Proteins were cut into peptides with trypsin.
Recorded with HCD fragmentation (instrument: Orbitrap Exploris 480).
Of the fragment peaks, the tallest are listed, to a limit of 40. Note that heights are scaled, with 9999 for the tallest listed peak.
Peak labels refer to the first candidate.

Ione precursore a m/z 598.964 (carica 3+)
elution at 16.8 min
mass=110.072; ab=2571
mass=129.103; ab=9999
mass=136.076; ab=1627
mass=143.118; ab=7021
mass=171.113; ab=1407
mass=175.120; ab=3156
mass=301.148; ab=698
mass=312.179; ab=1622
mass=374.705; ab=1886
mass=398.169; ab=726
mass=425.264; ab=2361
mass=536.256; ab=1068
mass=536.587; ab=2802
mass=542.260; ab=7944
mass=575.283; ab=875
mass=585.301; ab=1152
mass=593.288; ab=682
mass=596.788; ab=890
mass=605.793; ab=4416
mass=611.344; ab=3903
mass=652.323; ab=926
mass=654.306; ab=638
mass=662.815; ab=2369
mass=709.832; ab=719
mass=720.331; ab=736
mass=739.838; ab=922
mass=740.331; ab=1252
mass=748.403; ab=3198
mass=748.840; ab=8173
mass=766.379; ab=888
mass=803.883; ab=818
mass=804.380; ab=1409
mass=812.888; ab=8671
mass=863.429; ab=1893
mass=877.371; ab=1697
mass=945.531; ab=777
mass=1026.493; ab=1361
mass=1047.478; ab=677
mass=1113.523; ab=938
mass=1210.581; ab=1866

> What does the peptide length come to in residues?
Number of residues: 15.

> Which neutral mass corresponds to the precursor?
The neutral mass is 1793.870 Da, from (m/z − 1.00728) × 3.

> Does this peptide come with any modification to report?
The answer is no.

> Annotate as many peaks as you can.
812.888 is y13++; 748.840 is y12++; 542.260 is y13+++; 143.118 is a2+; 605.793 is y9++; 611.344 is y4+; 748.403 is y5+; 175.120 is y1+; 110.072 is imm H; 662.815 is y10++; 425.264 is y3+; 863.429 is y6+; 374.705 is y5++; 1210.581 is y9+; 136.076 is imm Y; 312.179 is y2+; 804.380 is y13-NH3++; 171.113 is b2+; 1026.493 is y7+; 740.331 is y12-NH3++; 585.301 is b6+; 1113.523 is y8+; 739.838 is y12-H2O++; 596.788 is y9-H2O++; 575.283 is y14+++; 803.883 is y13-H2O++; 720.331 is y11++; 593.288 is parent-NH3+++; 1047.478 is b10+; 654.306 is y10-NH3++

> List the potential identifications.
AVKGDNPSYDHWLHR
Chance of being right: 99%